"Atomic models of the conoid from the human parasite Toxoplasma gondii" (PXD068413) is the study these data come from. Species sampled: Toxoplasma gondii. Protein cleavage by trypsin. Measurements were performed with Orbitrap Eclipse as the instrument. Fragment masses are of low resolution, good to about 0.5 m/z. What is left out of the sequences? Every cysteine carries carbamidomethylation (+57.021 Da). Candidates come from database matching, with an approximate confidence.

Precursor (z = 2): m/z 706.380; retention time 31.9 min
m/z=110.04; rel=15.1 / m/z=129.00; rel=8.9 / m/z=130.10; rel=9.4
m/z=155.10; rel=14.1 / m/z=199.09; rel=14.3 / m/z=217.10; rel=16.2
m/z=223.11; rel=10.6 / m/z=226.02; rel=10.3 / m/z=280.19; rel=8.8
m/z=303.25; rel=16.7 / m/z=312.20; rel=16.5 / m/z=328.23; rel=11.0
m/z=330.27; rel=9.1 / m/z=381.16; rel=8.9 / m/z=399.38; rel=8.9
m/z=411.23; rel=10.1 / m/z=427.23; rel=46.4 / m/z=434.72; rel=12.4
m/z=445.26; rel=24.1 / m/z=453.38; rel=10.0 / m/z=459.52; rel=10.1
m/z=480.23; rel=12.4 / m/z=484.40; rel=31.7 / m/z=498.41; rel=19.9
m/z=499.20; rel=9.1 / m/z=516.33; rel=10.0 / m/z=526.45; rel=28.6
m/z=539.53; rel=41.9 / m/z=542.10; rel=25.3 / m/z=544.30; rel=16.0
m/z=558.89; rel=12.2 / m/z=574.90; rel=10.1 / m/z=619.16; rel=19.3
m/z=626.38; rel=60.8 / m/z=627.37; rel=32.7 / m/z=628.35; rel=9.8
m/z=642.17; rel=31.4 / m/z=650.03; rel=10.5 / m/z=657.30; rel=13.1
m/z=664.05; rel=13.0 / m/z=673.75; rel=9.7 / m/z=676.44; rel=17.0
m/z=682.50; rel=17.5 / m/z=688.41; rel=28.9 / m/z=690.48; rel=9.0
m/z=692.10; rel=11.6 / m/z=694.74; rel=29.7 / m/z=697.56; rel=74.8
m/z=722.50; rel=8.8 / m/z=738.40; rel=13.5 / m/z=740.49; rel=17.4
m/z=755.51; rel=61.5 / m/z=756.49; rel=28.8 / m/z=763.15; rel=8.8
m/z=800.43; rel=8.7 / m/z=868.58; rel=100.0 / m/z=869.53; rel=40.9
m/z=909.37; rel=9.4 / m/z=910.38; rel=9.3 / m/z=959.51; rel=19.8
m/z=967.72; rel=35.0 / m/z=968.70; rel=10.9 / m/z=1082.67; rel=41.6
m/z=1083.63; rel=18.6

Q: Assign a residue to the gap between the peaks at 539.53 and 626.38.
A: The separation is 86.85, consistent with serine (S) at residue mass 87.03.

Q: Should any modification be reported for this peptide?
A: No.

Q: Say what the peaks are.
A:
y2 +RK	303.25
y4 +HV	539.53
y5 +S	626.38
y6 +E	755.51
y7 +L	868.58
y8 +V	967.72
y8++	484.40
y9 +D	1082.67
y9++	542.10
y11++ +SL	642.17
b2 +ES	217.10
b3 +L	330.27
b4 +D	445.26
b5 +V	544.30
b6 +L	657.30
b2-H2O	199.09
b3-H2O	312.20
b4-H2O	427.23
a5	516.33
p-H2O++	697.56
imm. H	110.04
y5 isotope	627.37
y6 isotope	756.49
y7 isotope	869.53
y8 isotope	968.70
y9 isotope	1083.63

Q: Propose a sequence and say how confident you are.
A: ESLDVLESHVRK (0.99)

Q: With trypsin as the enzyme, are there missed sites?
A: Count: 1. Location: after R11.